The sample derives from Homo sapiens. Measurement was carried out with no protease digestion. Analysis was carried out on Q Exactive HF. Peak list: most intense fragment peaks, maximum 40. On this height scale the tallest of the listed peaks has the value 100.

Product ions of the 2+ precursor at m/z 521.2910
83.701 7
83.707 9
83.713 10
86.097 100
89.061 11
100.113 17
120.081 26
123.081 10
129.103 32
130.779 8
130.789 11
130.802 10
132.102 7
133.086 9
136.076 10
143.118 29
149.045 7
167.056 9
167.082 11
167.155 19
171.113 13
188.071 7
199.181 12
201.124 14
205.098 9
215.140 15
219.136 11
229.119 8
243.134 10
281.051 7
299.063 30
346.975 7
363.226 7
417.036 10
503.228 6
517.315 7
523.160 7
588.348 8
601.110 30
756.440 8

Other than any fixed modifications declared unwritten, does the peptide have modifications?
Negative.

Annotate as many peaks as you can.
{"Imm-L/I": 86.097, "a2": 143.118, "b2": 171.113, "y1": 205.098, "y4": 517.315, "y5": 588.348, "y7": 756.440}

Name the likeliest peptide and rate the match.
{"AVDPAAAKLW": 0.99}

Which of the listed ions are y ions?
y1, y4, y5 and y7.

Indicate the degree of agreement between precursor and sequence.
theoretical_mz=521.2900; error=+1.9 ppm.

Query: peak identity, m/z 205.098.
The peak at m/z 205.098 is the ion y1, which here means the last residue (W), charge 1+.

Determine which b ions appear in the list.
b2.